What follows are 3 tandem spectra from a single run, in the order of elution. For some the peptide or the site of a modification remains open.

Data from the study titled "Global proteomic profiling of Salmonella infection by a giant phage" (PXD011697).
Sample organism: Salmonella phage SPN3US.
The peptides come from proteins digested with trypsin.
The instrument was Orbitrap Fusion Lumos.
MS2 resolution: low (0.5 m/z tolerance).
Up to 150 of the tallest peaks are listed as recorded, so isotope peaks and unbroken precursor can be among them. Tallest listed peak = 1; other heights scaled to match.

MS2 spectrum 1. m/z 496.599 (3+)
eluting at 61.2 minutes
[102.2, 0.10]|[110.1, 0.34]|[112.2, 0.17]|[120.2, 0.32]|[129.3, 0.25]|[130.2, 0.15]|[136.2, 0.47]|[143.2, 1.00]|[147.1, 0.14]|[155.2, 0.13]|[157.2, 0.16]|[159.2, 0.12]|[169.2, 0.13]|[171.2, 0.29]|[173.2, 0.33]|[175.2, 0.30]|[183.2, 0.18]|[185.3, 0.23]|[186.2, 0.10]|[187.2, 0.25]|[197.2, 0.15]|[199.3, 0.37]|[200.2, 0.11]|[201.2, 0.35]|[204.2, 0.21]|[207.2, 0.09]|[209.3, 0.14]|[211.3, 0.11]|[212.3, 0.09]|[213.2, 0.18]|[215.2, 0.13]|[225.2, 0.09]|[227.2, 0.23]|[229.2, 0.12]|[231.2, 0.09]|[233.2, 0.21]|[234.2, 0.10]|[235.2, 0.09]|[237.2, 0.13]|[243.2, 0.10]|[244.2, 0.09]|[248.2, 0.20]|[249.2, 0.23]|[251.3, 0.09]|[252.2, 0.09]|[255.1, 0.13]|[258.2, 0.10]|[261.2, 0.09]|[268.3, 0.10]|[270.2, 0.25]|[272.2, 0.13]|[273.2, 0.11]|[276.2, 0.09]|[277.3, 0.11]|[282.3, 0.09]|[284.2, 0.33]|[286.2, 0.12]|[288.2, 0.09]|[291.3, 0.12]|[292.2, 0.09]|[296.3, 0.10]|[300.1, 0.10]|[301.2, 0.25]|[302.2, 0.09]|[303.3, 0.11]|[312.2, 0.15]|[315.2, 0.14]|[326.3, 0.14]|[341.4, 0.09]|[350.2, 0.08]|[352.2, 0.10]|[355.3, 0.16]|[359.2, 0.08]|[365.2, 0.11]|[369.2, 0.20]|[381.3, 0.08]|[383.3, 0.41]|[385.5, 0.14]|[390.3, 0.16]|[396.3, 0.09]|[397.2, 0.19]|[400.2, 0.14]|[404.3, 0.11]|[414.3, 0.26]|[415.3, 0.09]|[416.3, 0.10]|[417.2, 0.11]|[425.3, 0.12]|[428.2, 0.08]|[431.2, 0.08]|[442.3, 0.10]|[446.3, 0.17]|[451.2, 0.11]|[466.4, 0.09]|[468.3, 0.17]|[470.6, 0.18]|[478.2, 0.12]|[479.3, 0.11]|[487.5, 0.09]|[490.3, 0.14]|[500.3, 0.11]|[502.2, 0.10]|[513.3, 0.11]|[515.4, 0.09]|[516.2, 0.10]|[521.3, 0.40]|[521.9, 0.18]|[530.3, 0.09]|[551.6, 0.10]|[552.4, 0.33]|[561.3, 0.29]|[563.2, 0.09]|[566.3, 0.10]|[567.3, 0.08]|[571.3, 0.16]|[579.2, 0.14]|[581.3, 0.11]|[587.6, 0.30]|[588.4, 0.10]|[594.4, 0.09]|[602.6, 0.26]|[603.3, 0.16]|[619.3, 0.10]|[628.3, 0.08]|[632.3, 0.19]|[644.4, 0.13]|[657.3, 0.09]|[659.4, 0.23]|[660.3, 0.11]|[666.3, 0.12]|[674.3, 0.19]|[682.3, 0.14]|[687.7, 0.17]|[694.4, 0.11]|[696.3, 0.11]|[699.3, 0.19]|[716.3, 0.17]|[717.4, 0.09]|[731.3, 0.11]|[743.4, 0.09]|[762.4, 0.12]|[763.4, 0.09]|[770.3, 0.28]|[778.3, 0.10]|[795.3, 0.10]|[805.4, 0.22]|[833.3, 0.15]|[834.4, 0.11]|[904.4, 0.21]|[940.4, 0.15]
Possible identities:
#1 LSIAYGIAQAMH[Carbamidomethyl]R [likely]
Marked peaks: 175.2 [y1+], 369.2 [y2+], 500.3 [y3+], 571.3 [y4+], 699.3 [y5+], 770.3 [y6+], 442.3 [y7++], 552.4 [y9++], 587.6 [y10++], 644.4 [y11++], 201.2 [b2+], 173.2 [a2+], 136.2 [Imm-Y]

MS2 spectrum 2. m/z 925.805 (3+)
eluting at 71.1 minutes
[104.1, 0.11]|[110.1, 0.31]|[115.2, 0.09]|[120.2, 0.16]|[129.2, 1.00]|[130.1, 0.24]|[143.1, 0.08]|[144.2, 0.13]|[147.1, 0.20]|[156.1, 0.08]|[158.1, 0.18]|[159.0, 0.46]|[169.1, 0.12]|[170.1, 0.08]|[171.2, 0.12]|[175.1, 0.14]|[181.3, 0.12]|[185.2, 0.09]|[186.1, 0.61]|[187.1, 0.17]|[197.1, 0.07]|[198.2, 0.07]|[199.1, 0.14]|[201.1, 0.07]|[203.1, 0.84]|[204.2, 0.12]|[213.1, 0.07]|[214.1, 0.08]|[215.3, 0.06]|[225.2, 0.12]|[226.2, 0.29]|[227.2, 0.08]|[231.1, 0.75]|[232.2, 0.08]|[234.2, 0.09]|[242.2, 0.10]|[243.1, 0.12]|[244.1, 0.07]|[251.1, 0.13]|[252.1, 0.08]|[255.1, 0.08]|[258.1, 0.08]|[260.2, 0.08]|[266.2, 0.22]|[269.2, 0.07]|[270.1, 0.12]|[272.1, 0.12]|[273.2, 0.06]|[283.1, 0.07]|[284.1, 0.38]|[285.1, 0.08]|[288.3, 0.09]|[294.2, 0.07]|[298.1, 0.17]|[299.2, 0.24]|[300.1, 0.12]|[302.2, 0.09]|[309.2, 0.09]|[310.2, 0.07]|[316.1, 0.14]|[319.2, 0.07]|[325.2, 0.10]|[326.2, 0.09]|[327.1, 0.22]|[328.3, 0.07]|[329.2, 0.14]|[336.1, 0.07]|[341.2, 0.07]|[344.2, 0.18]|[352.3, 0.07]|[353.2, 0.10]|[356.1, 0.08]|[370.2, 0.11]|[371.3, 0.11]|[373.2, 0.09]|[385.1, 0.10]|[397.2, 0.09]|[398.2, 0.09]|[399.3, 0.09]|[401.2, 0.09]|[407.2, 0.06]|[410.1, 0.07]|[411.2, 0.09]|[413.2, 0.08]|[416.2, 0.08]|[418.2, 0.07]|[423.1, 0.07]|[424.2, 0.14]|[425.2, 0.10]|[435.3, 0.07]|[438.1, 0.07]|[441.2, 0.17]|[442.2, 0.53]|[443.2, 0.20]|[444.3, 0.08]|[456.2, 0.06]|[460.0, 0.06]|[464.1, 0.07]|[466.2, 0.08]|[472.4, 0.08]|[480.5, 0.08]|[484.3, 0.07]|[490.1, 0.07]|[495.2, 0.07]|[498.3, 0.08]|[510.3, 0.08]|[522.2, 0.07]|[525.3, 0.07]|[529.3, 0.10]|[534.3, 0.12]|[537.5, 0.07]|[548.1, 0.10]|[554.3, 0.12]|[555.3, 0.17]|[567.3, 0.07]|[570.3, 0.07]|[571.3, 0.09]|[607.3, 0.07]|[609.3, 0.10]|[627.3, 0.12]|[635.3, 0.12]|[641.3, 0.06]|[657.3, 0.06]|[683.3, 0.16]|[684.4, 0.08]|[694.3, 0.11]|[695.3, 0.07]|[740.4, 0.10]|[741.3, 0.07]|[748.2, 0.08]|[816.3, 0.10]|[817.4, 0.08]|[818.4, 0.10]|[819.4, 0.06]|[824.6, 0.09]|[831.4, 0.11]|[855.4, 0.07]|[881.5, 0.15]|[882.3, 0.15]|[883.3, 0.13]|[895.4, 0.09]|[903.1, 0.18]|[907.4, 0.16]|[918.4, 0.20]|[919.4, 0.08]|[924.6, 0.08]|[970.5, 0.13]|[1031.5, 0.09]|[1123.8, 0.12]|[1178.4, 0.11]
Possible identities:
#1 MVLGKPQTDPTLEWFLSHC[Carbamidomethyl]HIHK with an M+1 precursor [confident]
Monoisotopic mass: 2773.3832 Da | Matched intensity: 31% | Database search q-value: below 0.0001
Marked peaks: 147.1 [y1+], 284.1 [y2+], 397.2 [y3+], 534.3 [y4+], 694.3 [y5+], 831.4 [y6+], 918.4 [y7+], 1031.5 [y8+], 903.1 [y14++], 1123.8 [y18++], 231.1 [b2+], 344.2 [b3+], 401.2 [b4+], 529.3 [b5+], 855.4 [b8+], 970.5 [b9+], 641.3 [b12++], 129.2 [y1-H2O+], 213.1 [b2-H2O+], 609.3 [b6-NH3+], 203.1 [a2+], 110.1 [Imm-H], 120.2 [Imm-F], 159.0 [Imm-W], 919.4 [y7+ isotope]

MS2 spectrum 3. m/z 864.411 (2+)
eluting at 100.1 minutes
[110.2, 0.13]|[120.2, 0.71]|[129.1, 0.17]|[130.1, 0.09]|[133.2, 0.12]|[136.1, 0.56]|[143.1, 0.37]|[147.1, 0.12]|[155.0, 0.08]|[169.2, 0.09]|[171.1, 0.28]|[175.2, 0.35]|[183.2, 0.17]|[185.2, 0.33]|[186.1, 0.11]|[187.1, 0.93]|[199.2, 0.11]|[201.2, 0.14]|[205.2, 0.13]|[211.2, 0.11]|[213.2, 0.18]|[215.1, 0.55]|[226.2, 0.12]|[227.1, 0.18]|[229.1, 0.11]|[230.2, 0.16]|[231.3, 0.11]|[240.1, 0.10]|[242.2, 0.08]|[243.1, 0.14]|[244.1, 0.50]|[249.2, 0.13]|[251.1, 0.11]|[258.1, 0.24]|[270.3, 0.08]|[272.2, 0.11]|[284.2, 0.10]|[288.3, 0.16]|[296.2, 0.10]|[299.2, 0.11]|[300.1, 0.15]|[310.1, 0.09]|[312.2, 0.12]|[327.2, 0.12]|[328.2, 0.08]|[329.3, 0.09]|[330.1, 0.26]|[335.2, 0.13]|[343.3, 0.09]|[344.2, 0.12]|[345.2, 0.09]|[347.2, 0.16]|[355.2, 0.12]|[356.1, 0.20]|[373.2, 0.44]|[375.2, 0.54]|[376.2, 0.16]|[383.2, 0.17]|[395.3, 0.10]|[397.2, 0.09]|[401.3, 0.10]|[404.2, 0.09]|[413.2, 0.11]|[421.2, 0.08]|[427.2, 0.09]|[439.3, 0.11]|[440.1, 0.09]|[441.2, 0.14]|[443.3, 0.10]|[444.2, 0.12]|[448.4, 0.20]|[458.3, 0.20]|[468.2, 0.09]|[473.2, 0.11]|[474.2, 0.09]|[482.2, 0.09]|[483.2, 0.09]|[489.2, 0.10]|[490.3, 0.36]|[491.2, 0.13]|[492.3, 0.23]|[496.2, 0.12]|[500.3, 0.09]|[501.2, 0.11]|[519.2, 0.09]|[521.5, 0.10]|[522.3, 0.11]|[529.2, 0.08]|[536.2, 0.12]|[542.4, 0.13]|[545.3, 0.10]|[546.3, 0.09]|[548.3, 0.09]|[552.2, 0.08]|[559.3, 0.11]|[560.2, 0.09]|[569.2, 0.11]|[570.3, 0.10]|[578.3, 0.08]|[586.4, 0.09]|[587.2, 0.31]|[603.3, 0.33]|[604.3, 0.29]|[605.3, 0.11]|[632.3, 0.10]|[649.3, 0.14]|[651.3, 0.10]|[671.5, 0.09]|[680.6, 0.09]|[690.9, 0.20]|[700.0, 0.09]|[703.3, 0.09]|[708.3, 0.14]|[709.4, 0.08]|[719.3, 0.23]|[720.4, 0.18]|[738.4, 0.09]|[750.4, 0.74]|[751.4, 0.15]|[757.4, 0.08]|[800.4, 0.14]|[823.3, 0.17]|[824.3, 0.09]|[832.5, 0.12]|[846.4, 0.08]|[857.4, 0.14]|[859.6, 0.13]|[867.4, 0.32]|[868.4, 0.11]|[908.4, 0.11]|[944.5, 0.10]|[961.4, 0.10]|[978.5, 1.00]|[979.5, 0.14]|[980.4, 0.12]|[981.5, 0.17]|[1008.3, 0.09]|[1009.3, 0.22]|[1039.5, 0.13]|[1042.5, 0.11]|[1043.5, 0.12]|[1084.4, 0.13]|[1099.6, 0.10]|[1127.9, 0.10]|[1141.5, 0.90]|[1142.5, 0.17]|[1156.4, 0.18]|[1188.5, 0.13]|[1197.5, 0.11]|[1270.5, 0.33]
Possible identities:
#1 DVDQQ[Deamidated]YLDFLDSLR [probable]
Monoisotopic mass: 1726.8050 Da | Matched intensity: 37% | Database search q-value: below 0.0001
Marked peaks: 175.2 [y1+], 288.3 [y2+], 375.2 [y3+], 490.3 [y4+], 603.3 [y5+], 750.4 [y6+], 978.5 [y8+], 1141.5 [y9+], 1270.5 [y10+], 215.1 [b2+], 330.1 [b3+], 458.3 [b4+], 587.2 [b5+], 473.2 [y4-NH3+], 312.2 [b3-H2O+], 441.2 [b4-NH3+], 569.2 [b5-H2O+], 961.4 [b8-NH3+], 187.1 [a2+], 559.3 [a5+], 120.2 [Imm-F], 136.1 [Imm-Y], 376.2 [y3+ isotope], 491.2 [y4+ isotope], 751.4 [y6+ isotope], 979.5 [y8+ isotope], 1142.5 [y9+ isotope]